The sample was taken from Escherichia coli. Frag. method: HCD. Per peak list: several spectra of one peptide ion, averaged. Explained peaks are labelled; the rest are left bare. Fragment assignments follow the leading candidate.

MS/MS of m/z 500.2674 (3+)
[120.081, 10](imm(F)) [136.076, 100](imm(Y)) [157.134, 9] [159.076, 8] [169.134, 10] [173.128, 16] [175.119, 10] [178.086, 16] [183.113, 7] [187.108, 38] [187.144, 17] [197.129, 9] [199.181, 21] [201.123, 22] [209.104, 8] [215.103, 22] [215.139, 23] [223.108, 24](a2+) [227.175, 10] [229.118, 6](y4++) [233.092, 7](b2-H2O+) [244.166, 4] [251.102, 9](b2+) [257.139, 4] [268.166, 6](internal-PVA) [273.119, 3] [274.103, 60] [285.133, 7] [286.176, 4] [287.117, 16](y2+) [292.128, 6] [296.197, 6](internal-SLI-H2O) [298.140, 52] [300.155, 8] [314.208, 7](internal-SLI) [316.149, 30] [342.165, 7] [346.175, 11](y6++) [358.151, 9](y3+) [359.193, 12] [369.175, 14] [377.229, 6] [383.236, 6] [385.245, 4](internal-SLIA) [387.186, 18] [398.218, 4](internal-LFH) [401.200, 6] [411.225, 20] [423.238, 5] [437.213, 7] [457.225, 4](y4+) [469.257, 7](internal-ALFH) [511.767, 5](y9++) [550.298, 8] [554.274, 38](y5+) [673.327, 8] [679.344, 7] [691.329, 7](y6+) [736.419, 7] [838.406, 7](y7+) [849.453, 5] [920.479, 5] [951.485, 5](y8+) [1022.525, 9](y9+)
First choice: YSLIALFHPVAHM (99%)
Modifications: none
Calculated mass: 1497.7802 Da
Bonds covered: 9 of 12